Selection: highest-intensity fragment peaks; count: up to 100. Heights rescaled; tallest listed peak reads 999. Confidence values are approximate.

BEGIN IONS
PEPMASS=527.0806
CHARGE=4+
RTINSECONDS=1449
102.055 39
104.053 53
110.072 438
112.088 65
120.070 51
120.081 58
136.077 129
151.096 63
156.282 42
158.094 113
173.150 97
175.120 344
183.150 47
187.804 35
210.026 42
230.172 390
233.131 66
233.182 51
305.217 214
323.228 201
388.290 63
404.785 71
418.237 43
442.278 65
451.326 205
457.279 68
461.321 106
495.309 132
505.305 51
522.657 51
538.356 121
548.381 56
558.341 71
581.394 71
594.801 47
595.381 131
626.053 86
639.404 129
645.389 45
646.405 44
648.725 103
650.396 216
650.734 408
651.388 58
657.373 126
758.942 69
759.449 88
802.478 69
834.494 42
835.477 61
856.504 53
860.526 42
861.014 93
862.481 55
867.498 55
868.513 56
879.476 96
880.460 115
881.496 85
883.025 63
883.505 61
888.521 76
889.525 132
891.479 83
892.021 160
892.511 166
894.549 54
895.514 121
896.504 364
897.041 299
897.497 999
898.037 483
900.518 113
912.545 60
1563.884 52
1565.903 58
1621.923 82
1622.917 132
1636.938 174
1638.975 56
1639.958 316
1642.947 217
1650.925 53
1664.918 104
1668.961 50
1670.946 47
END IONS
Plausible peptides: {"(tmtpro)-K(tmtpro)ALERPYTSK(tmtpro)": "very likely, 90%"}
Formula: C77[13C]21H164N18[15N]6O25
Calculated monoisotopic mass: 2104.2826 Da
Precursor mass error: +5.1 ppm
Share of listed intensity explained: 13%
Bonds covered: 6 of 9
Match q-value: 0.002
Explained peaks: 451.326: y(1) +K(tmtpro) | 538.356: y(2) +S | 639.404: y(3) +T | 802.478: y(4) +Y | 404.785: b(2)++ +(tmtpro)-K(tmtpro)A | 461.321: b(3)++ +L | 881.496: y(5)-H2O | 595.381: b(5)-NH3++ | 102.055: E immonium | 112.088: R-NH3 immonium | 136.077: Y immonium | 305.217: intact tag

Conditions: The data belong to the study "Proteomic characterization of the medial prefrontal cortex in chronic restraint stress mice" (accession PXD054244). Species of origin: Mus musculus. Enzymatic digestion was performed using trypsin. The mass spectrometer was Orbitrap Fusion Lumos.